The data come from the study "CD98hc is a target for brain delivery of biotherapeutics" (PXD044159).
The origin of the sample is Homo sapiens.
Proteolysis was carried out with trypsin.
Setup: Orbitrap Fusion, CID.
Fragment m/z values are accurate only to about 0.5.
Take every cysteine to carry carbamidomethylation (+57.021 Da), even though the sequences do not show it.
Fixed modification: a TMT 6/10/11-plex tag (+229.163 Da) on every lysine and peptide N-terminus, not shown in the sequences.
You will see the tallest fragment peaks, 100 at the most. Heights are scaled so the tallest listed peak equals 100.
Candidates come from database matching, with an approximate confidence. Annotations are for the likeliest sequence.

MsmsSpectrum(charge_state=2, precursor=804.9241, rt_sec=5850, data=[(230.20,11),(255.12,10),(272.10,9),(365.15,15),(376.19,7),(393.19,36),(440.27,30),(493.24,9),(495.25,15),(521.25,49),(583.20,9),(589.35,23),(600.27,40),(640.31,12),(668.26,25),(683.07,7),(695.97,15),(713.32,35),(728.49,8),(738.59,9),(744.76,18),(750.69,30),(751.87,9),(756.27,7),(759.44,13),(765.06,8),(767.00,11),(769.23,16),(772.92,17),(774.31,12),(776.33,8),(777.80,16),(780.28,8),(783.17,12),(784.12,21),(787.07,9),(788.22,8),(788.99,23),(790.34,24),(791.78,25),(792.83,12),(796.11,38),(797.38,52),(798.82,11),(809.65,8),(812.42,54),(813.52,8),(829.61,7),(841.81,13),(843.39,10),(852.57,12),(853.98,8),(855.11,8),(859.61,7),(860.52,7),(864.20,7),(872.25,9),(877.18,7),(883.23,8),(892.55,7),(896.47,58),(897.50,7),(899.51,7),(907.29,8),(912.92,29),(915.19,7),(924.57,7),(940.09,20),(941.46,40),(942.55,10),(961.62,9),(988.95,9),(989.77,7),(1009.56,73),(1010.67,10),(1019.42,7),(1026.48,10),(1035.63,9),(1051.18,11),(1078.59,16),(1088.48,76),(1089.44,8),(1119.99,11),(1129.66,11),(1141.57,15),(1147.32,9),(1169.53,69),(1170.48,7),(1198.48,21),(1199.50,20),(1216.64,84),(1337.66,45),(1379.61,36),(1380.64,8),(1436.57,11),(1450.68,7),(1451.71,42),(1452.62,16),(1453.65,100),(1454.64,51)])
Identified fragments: y2 +PR 272.10, y4 +PA 440.27, y5 +C 600.27, y6 +L 713.32, y7 +V 812.42, y8 +E 941.46, y9 +F 1088.48, y10 +Q 1216.64, b1 +Y 393.19, b2 +Q 521.25, b3 +F 668.26, b4 +E 797.38, b5 +V 896.47, b6 +L 1009.56, b7 +C 1169.53, b9 +PA 1337.66, y2-NH3 255.12, y5-NH3 583.20, y8-NH3 924.57, b4-NH3 780.28, a1 365.15, a2 493.24, a3 640.31, a7 1141.57, precursor-H2O++ 796.11, y7 isotope 813.52, b5 isotope 897.50, y8 isotope 942.55, b6 isotope 1010.67, y9 isotope 1089.44, b7 isotope 1170.48
Match: YQFEVLCPAPR (prob. 0.99)
PTMs: only the fixed ones | Elemental formula: C71[13C]4H114N17[15N]O19S | Calculated monoisotopic mass: 1607.8333 Da | Precursor mass error: +0.2 ppm | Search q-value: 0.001 | Protein: C-type lectin domain family 14 member A (CLEC14A, Q86T13) | Protein positions: 173-183 | Neutral mass: 1607.834 Da | Order not shown by the fragments: P8-A9, P10-R11